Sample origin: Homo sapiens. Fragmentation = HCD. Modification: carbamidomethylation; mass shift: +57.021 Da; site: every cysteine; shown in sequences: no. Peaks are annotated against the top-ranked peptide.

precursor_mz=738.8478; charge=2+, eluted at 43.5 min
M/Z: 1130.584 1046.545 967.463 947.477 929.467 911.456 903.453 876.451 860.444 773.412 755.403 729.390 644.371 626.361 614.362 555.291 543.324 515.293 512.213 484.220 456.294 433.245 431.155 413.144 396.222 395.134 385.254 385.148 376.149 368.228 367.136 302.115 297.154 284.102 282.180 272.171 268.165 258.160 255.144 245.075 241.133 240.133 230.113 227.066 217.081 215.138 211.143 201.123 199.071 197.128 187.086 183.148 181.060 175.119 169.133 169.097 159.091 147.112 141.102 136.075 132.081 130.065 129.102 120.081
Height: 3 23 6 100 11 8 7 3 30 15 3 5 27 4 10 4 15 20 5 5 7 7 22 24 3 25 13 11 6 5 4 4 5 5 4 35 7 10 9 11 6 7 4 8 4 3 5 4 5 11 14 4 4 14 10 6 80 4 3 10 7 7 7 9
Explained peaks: [(947.477, "y9"), (159.091, "imm(W)"), (272.171, "y2"), (860.444, "y8"), (644.371, "y6"), (413.144, "b3-H2O"), (1046.545, "y10"), (431.155, "b3"), (543.324, "y5"), (773.412, "y7"), (175.119, "y1"), (385.254, "y3"), (929.467, "y9-H2O"), (245.075, "b2"), (255.144, "y2-NH3"), (227.066, "b2-H2O"), (456.294, "y4"), (211.143, "int(LP)"), (368.228, "y3-NH3"), (512.213, "b4-H2O"), (183.148, "int(LP-CO)"), (302.115, "int(DW)"), (626.361, "y6-H2O"), (282.180, "int(ALP)"), (217.081, "a2"), (755.403, "y7-H2O")]
Top hit: EDWVSSETSALPR - high
Calculated mass: 1475.6892 Da | Precursor error: -5.5 ppm | Source protein: DDB1- and CUL4-associated factor 8 (DCAF8, Q5TAQ9) | Species: Homo sapiens